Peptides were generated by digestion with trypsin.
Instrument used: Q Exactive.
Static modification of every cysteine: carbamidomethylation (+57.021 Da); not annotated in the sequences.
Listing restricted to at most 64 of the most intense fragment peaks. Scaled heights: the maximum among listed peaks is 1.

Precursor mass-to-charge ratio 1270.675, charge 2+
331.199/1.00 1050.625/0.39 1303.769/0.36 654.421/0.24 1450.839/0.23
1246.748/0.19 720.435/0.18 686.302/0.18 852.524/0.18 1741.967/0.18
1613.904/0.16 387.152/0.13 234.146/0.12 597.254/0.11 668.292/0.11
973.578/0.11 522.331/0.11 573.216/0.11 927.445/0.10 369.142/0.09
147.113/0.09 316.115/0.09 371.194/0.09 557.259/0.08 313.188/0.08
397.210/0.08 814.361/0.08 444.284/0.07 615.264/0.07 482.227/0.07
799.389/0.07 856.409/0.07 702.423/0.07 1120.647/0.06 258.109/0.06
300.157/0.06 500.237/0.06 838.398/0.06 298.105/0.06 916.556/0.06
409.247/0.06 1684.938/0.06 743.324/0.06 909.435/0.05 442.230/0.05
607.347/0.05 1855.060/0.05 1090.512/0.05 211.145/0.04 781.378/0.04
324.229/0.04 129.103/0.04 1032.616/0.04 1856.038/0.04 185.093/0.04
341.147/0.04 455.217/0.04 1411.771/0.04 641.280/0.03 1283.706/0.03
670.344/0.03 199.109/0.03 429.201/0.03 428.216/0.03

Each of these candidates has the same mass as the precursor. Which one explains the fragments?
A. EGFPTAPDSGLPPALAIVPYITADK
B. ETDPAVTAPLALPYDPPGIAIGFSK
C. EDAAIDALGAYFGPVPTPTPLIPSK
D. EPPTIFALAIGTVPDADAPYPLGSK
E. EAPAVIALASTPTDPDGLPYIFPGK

EDAAIDALGAYFGPVPTPTPLIPSK, listed as C. Compare the matched b and y ions: 1 for A, 2 for B, 23 for C, 2 for D and 1 for E.

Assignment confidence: 99%
Interpreted peaks: y3 (331.199) | y10 (1050.625) | y13 (1303.769) | y6 (654.421) | y14 (1450.839) | y12 (1246.748) | b7 (686.302) | y8 (852.524) | y17 (1741.967) | y15 (1613.904) | b4 (387.152) | y2 (234.146) | b6-H2O (597.254) | b7-H2O (668.292) | internal PTPLI (522.331) | b10 (927.445) | b4-H2O (369.142) | y1 (147.113) | b3 (316.115) | internal DAAI (371.194) | y3-H2O (313.188) | internal PTPT (397.210) | y4 (444.284) | b6 (615.264) | b5-H2O (482.227) | b8 (799.389) | b9 (856.409) | internal DAA (258.109) | internal AID (300.157) | b5 (500.237) | b9-H2O (838.398) | b3-H2O (298.105) | internal PTPL (409.247) | y16 (1684.938) | b10-H2O (909.435) | internal PTPTPL (607.347) | y18 (1855.060) | b11 (1090.512) | internal PL (211.145) | b8-H2O (781.378) | internal PLI (324.229) | y1-H2O (129.103) | y10-H2O (1032.616) | internal PS (185.093) | internal PT (199.109)